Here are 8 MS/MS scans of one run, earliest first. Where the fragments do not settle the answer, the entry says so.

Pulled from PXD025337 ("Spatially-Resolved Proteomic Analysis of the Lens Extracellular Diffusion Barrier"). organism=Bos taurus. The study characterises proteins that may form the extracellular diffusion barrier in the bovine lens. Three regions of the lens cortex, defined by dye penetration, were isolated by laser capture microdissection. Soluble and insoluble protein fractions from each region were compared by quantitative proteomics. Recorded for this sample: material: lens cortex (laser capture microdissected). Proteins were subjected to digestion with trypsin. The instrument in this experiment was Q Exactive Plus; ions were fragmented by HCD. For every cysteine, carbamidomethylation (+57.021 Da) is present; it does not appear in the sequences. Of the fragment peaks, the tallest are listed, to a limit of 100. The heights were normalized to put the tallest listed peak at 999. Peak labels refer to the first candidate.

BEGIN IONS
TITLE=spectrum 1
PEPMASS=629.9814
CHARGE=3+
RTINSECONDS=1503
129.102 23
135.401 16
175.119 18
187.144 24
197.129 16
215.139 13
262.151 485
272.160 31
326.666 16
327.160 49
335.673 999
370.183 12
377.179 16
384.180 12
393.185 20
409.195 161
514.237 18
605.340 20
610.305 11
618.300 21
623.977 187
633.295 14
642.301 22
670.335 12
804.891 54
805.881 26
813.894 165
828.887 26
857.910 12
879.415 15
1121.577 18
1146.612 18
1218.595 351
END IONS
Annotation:
| m/z | ion |
|---|---|
| 175.119 | y1 |
| 187.144 | a2 |
| 197.129 | b2-H2O |
| 215.139 | b2 |
| 262.151 | y2 |
| 326.666 | y5-H2O(2+) |
| 327.160 | y5-NH3(2+) |
| 335.673 | y5(2+) |
| 377.179 | y3 |
| 384.180 | y6-H2O(2+) |
| 393.185 | y6(2+) |
| 409.195 | internal-N(deam)HR |
| 605.340 | b5 |
| 623.977 | precursor-H2O(3+) |
| 633.295 | y11-H2O(2+) |
| 642.301 | y11(2+) |
| 670.335 | y5 |
| 804.891 | b14-H2O(2+) |
| 813.894 | b14(2+) |
| 828.887 | y14-NH3(2+) |
| 879.415 | y15-NH3(2+) |
| 1218.595 | b11 |
Sequence: LTSFRPVACAN(deam)HRDSR
Conf.: 0.90
Competing matches: none in contention

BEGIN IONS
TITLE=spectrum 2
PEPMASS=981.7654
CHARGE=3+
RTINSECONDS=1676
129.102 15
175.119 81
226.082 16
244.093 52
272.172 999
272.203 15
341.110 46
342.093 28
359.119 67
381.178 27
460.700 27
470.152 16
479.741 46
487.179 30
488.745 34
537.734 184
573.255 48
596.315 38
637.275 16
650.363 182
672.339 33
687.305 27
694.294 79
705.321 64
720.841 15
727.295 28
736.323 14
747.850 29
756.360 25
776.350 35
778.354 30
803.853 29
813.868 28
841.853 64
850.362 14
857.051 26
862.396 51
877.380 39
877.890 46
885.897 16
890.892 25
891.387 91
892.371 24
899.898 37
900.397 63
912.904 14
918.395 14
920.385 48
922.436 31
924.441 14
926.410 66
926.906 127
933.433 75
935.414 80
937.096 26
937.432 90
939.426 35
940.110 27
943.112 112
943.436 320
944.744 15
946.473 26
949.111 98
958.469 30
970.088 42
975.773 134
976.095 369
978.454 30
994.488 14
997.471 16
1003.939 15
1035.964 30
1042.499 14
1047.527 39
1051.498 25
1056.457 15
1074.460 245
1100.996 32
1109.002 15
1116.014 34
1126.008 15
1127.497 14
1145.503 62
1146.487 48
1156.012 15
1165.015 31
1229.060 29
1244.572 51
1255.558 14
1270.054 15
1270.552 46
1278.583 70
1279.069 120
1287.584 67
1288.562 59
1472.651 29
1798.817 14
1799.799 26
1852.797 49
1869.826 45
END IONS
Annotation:
| m/z | ion |
|---|---|
| 175.119 | y1 |
| 226.082 | b2-H2O |
| 244.093 | b2 |
| 272.172 | y2 |
| 341.110 | b3-H2O |
| 342.093 | b3-NH3 |
| 359.119 | b3 |
| 381.178 | internal-PGPE |
| 460.700 | y8(2+) |
| 470.152 | b4-NH3 |
| 487.179 | b4 |
| 488.745 | y10-H3PO4(2+) |
| 537.734 | y10(2+) |
| 573.255 | y11(2+) |
| 596.315 | y6-H3PO4 |
| 637.275 | y5 |
| 694.294 | y6 |
| 727.295 | b6-NH3 |
| 736.323 | b13(2+) |
| 841.853 | b15-NH3(2+) |
| 850.362 | b15(2+) |
| 862.396 | y24(3+) |
| 890.892 | b16-H2O(2+) |
| 891.387 | b16-NH3(2+) |
| 899.898 | b16(2+) |
| 900.397 | b16(2+) iso1 |
| 920.385 | y8 |
| 926.410 | b17-H2O(2+) |
| 926.906 | b17-NH3(2+) |
| 935.414 | b17(2+) |
| 949.111 | precursor-H3PO4(3+) |
| 958.469 | y19-H3PO4(2+) |
| 975.773 | precursor-H2O(3+) |
| 976.095 | precursor-NH3(3+) |
| 1003.939 | b19-NH3(2+) |
| 1035.964 | y20(2+) |
| 1047.527 | y11-H3PO4 |
| 1051.498 | y21-H3PO4(2+) |
| 1056.457 | y10-H2O |
| 1074.460 | y10 |
| 1116.014 | y22-H3PO4(2+) |
| 1127.497 | y11-H2O |
| 1145.503 | y11 |
| 1156.012 | y22-H2O(2+) |
| 1165.015 | y22(2+) |
| 1229.060 | y23(2+) |
| 1244.572 | y12 |
| 1287.584 | b25-H3PO4(2+) |
| 1472.651 | y14 |
| 1798.817 | b16 |
| 1852.797 | b17-NH3 |
| 1869.826 | b17 |
Sequence: QDDQKEEGARGPCPMVAPGPEGPST(ph)PR
Conf.: 0.90
Competing matches: QDDQKEEGARGPCPMVAPGPEGPS(ph)TPR (0.05)
These differ only in where the modification sits.

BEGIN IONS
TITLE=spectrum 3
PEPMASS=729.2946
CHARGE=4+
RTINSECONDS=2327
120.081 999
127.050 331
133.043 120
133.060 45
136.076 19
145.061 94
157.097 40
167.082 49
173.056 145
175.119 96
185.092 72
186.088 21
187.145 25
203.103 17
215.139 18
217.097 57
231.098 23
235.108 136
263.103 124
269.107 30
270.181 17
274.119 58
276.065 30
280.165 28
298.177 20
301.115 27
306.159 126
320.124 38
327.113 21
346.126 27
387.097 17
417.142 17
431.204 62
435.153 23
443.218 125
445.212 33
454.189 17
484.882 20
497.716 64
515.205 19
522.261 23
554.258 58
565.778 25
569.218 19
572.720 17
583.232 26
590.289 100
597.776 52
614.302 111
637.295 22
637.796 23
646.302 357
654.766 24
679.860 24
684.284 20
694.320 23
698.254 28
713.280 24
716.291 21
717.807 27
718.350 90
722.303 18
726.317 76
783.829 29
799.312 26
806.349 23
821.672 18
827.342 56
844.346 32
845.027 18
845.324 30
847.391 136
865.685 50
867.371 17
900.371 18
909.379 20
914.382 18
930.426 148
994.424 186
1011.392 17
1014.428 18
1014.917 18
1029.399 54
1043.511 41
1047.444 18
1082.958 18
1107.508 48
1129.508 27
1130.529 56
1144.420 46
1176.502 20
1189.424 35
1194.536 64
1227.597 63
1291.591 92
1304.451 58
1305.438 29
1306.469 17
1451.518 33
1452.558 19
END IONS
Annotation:
| m/z | ion |
|---|---|
| 120.081 | immonium F |
| 133.043 | immonium C(cam) |
| 145.061 | a2 |
| 157.097 | internal-PS-CO |
| 167.082 | internal-PS-H2O |
| 173.056 | b2 |
| 175.119 | y1 |
| 185.092 | internal-PS |
| 186.088 | internal-GQ |
| 203.103 | internal-TT |
| 231.098 | internal-ET |
| 235.108 | internal-DF-CO |
| 263.103 | internal-DF |
| 269.107 | internal-MH |
| 276.065 | internal-DC |
| 280.165 | internal-PSI-H2O |
| 298.177 | internal-PSI |
| 301.115 | internal-N(deam)GQ |
| 306.159 | y2 |
| 320.124 | b3 |
| 346.126 | internal-TED |
| 417.142 | b4-H2O |
| 431.204 | y10(3+) |
| 435.153 | b4 |
| 443.218 | y3 |
| 445.212 | internal-PSIM(ox) |
| 454.189 | internal-GQMH |
| 497.716 | y7(2+) |
| 522.261 | y8-CH4SO(2+) |
| 554.258 | y8(2+) |
| 565.778 | y9-CH4SO(2+) |
| 590.289 | y4 |
| 597.776 | y9(2+) |
| 614.302 | y10-CH4SO(2+) |
| 637.295 | y10-H2O(2+) |
| 637.796 | y10-H2O(2+) iso1 |
| 646.302 | y10(2+) |
| 694.320 | y11-CH4SO(2+) |
| 717.807 | y11-NH3(2+) |
| 718.350 | y5 |
| 726.317 | y11(2+) |
| 783.829 | y12(2+) |
| 827.342 | y20(3+) |
| 847.391 | y6 |
| 865.685 | y21(3+) |
| 930.426 | y7-CH4SO |
| 994.424 | y7 |
| 1043.511 | y8-CH4SO |
| 1107.508 | y8 |
| 1194.536 | y9 |
| 1227.597 | y10-CH4SO |
| 1291.591 | y10 |
Sequence: GDFN(deam)GQMHETTEDCPSIM(ox)EQFHMR
Conf.: 0.90
Competing matches: none in contention

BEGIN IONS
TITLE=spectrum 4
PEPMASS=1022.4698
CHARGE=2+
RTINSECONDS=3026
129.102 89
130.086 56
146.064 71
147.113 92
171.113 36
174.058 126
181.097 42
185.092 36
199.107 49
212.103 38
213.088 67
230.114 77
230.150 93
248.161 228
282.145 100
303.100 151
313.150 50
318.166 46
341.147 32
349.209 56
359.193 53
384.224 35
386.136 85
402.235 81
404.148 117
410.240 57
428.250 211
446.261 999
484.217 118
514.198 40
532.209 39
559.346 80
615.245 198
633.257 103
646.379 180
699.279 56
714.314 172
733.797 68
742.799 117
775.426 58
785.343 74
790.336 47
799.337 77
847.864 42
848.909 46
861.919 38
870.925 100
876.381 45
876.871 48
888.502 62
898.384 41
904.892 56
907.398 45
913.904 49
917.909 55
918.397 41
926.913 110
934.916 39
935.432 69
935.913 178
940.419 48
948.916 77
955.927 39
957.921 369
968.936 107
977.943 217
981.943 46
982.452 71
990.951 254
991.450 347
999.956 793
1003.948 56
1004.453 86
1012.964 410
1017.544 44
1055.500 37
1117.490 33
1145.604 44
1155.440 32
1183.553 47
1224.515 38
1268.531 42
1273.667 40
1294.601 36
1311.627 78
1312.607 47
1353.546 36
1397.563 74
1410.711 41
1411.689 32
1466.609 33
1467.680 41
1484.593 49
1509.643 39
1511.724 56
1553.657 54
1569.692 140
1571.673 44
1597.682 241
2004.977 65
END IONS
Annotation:
| m/z | ion |
|---|---|
| 129.102 | y1-H2O |
| 130.086 | y1-NH3 |
| 147.113 | y1 |
| 230.150 | y2-H2O |
| 248.161 | y2 |
| 349.209 | y3 |
| 428.250 | y4-H2O |
| 446.261 | y4 |
| 559.346 | y5 |
| 646.379 | y6 |
| 775.426 | y7 |
| 888.502 | y8 |
| 1012.964 | precursor-H2O(2+) |
| 1017.544 | y9 |
| 1145.604 | y10 |
| 1155.440 | b9 |
| 1268.531 | b10 |
| 1273.667 | y11 |
| 1397.563 | b11 |
| 1484.593 | b12 |
| 1569.692 | a13 |
| 1597.682 | b13 |
Sequence: METQT(ph)VQQELESLPTTK as its M+1 isotope
Conf.: 0.95
Competing matches: none in contention

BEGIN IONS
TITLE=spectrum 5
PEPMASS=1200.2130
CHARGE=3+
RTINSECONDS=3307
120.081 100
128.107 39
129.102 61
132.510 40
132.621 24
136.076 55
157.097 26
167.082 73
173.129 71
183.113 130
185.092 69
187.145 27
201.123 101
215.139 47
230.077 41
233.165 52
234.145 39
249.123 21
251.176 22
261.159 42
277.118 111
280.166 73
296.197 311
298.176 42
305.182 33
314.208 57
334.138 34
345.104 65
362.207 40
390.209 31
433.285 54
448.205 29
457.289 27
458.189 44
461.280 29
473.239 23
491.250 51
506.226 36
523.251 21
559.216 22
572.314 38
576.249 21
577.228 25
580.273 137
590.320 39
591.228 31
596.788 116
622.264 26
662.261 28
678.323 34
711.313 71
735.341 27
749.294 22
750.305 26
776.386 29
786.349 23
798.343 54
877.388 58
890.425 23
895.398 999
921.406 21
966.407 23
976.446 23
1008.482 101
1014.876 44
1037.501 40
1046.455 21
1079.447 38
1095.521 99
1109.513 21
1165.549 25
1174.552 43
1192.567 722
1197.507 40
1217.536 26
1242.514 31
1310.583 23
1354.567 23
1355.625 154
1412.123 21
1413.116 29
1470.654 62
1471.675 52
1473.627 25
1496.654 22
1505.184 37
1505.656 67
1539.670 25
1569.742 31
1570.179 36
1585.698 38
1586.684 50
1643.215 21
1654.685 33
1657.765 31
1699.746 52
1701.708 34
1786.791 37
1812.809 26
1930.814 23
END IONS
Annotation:
| m/z | ion |
|---|---|
| 120.081 | immonium F |
| 129.102 | y1-H2O |
| 136.076 | immonium Y |
| 157.097 | internal-PS-CO |
| 167.082 | internal-PS-H2O |
| 173.129 | a2 |
| 183.113 | b2-H2O |
| 185.092 | internal-PS |
| 187.145 | internal-TL-CO |
| 201.123 | b2 |
| 215.139 | internal-TL |
| 230.077 | internal-ND |
| 233.165 | internal-LF-CO |
| 234.145 | y2 |
| 249.123 | internal-FE-CO |
| 261.159 | internal-LF |
| 277.118 | internal-FE |
| 280.166 | internal-PSL-H2O |
| 296.197 | b3-H2O |
| 298.176 | internal-PSL |
| 305.182 | y3 |
| 314.208 | b3 |
| 334.138 | internal-FEG |
| 345.104 | internal-NDD |
| 362.207 | internal-TLF |
| 448.205 | y8(2+) |
| 458.189 | internal-LNDD |
| 461.280 | b4 |
| 491.250 | internal-TLFE |
| 506.226 | y4-NH3 |
| 523.251 | y4 |
| 572.314 | b5-H2O |
| 580.273 | y5 |
| 590.320 | b5 |
| 591.228 | internal-PSMGW(diox) |
| 596.788 | y11(2+) |
| 662.261 | internal-PSMGW(diox)A |
| 678.323 | y12(2+) |
| 711.313 | y6 |
| 776.386 | b7 |
| 798.343 | y7 |
| 877.388 | y8-H2O |
| 890.425 | b8 |
| 895.398 | y8 |
| 1008.482 | y9 |
| 1037.501 | b9 |
| 1095.521 | y10 |
| 1165.549 | b10 |
| 1174.552 | y11-H2O |
| 1192.567 | y11 |
| 1217.536 | y21(2+) |
| 1355.625 | y12 |
| 1412.123 | y24(2+) |
| 1470.654 | y13 |
| 1496.654 | y26-NH3(2+) |
| 1585.698 | y14 |
| 1643.215 | y28(2+) |
| 1657.765 | b14 |
| 1699.746 | y15 |
| 1786.791 | b15 |
| 1812.809 | y16 |
Sequence: VTLFEGENFQGCKFELNDDYPSLPSMGW(diox)ASK
Conf.: 0.90
Competing matches: none in contention

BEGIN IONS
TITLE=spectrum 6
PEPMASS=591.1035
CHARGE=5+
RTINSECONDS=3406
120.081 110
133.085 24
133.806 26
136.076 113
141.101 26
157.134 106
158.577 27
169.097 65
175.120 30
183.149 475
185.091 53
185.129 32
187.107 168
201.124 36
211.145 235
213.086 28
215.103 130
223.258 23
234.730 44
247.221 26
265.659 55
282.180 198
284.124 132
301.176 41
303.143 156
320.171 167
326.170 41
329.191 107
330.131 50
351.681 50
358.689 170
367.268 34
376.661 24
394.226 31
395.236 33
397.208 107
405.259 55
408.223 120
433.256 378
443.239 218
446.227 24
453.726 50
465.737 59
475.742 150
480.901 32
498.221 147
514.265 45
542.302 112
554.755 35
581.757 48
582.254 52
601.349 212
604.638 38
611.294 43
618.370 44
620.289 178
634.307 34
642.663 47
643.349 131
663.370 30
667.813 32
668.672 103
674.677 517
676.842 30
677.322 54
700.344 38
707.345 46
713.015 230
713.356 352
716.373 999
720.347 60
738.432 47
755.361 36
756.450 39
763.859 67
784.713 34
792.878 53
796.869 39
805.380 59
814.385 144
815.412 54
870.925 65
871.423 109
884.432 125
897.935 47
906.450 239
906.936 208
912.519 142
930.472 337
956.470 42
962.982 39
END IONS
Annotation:
| m/z | ion |
|---|---|
| 136.076 | immonium Y |
| 141.101 | internal-PA-CO |
| 157.134 | internal-LA-CO |
| 169.097 | internal-PA |
| 175.120 | y1 |
| 183.149 | internal-IP-CO |
| 185.091 | internal-DP-CO |
| 185.129 | internal-LA |
| 187.107 | internal-DV-CO |
| 201.124 | internal-SL |
| 211.145 | internal-IP |
| 213.086 | internal-DP |
| 215.103 | internal-DV |
| 265.659 | b4(2+) |
| 282.180 | internal-IPA |
| 284.124 | internal-PAD |
| 301.176 | b5(2+) |
| 303.143 | b2-NH3 |
| 320.171 | b2 |
| 326.170 | internal-DPL |
| 329.191 | y3 |
| 330.131 | internal-DVD |
| 358.689 | b6(2+) |
| 397.208 | internal-IPAD |
| 405.259 | a3 |
| 408.223 | b7(2+) |
| 433.256 | b3 |
| 443.239 | y4 |
| 465.737 | b8(2+) |
| 498.221 | internal-PADVD |
| 514.265 | b9(2+) |
| 542.302 | y5 |
| 601.349 | b5 |
| 611.294 | y12-H2O(2+) |
| 620.289 | y12(2+) |
| 643.349 | y6 |
| 676.842 | y13(2+) |
| 716.373 | b6 |
| 720.347 | y14(2+) |
| 738.432 | y7-H2O |
| 755.361 | y15-NH3(2+) |
| 756.450 | y7 |
| 763.859 | y15(2+) |
| 805.380 | y16-H2O(2+) |
| 814.385 | y16(2+) |
| 870.925 | y17(2+) |
| 871.423 | y17(2+) iso1 |
| 897.935 | y18-NH3(2+) |
| 906.450 | y18(2+) |
| 912.519 | y9 |
| 930.472 | b8 |
| 962.982 | y19(2+) |
Sequence: YRIPADVDPLAITSSLSSDGVLTVNGPR + a potassium ion in place of a proton (+37.956 Da) (site open)
Conf.: 0.90
Competing matches: none in contention

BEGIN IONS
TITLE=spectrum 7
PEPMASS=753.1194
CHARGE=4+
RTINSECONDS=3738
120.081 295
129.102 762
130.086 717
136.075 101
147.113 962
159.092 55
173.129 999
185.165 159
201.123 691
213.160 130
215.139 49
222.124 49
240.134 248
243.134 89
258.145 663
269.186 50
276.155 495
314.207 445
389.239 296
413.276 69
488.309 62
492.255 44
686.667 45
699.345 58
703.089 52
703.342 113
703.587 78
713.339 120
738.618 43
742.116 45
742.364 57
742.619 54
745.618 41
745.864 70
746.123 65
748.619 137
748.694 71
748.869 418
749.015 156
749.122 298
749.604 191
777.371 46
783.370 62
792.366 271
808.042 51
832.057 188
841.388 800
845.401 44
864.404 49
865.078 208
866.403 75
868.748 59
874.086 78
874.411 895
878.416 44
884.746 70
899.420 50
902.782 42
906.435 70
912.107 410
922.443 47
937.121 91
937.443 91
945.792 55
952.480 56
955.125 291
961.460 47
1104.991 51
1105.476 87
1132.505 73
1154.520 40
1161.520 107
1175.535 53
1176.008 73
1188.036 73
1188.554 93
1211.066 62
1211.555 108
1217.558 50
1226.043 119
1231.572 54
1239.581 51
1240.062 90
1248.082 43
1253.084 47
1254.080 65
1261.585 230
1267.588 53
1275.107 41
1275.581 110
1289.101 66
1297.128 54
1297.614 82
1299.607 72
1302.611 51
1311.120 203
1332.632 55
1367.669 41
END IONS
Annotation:
| m/z | ion |
|---|---|
| 120.081 | immonium F |
| 129.102 | y1-H2O |
| 130.086 | y1-NH3 |
| 147.113 | y1 |
| 159.092 | immonium W |
| 173.129 | a2 |
| 185.165 | internal-IV-CO |
| 201.123 | b2 |
| 213.160 | internal-IV |
| 215.139 | internal-LE-CO |
| 243.134 | internal-LE |
| 258.145 | y2-H2O |
| 276.155 | y2 |
| 314.207 | b3 |
| 389.239 | y3 |
| 413.276 | b4 |
| 488.309 | y4 |
| 703.089 | y24(4+) |
| 703.342 | y24(4+) iso1 |
| 703.587 | y24(4+) iso2 |
| 748.619 | precursor-H2O(4+) |
| 748.869 | precursor-NH3(4+) |
| 749.122 | precursor-NH3(4+) iso1 |
| 866.403 | y22(3+) |
| 899.420 | y23(3+) |
| 937.121 | y24(3+) |
| 952.480 | y8 |
| 1188.036 | b21(2+) |
| 1240.062 | y21-NH3(2+) |
| 1261.585 | b22(2+) |
| 1302.611 | b23-NH3(2+) |
| 1311.120 | b23(2+) |
Sequence: SIIVTSGPWVAFEQSNFRGEMFVLEK with a calcium ion in place of two protons (+37.947 Da); the site is not settled
Conf.: 0.40
Competing matches: none in contention

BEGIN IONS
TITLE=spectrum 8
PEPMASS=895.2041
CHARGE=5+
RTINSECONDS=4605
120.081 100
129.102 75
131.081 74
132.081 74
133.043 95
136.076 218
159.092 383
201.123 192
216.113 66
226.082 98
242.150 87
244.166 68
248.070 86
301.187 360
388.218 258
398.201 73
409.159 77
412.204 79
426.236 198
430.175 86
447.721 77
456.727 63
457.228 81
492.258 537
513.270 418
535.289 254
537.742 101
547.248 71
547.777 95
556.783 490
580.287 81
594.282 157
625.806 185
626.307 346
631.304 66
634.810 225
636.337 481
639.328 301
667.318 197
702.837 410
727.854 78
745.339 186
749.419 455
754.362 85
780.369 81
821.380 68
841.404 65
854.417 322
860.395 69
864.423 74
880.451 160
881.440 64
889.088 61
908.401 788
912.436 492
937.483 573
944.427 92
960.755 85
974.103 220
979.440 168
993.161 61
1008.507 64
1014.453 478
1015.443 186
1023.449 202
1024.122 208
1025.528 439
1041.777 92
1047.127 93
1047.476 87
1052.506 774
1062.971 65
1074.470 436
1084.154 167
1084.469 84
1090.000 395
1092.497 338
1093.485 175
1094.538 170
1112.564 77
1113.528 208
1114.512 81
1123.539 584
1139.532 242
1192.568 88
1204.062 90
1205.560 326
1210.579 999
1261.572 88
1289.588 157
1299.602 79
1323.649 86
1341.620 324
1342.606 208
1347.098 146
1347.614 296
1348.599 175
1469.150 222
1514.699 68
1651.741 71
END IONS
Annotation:
| m/z | ion |
|---|---|
| 120.081 | immonium F |
| 133.043 | immonium C(cam) |
| 136.076 | immonium Y |
| 159.092 | immonium W |
| 426.236 | internal-PSLQ |
| 492.258 | y4 |
| 537.742 | b10-H2O(2+) |
| 594.282 | b11-H2O(2+) |
| 639.328 | y5 |
| 667.318 | b12(2+) |
| 702.837 | b13(2+) |
| 745.339 | b7 |
| 854.417 | y7 |
| 908.401 | b8 |
| 944.427 | y16(2+) |
| 979.440 | y26(3+) |
| 1014.453 | y8 |
| 1015.443 | b28(3+) |
| 1074.470 | b10-H2O |
| 1090.000 | y19(2+) |
| 1092.497 | b10 |
| 1113.528 | y9 |
| 1139.532 | y20(2+) |
| 1204.062 | y21(2+) |
| 1205.560 | b11 |
| 1289.588 | y23(2+) |
| 1299.602 | y10 |
| 1347.098 | y24(2+) |
| 1348.599 | y36(3+) |
| 1514.699 | y13 |
| 1651.741 | y14 |
Sequence: KGELSDDYPSLQAMGWDGNEVGSFHVHSGAWVCSQFPGYR as its M+1 isotope
Conf.: 0.60
Competing matches: KGELSDDYPSLQAMGWDGN(deam)EVGSFHVHSGAWVCSQFPGYR (0.20)
Either deamidation, or the instrument picked a heavier isotope.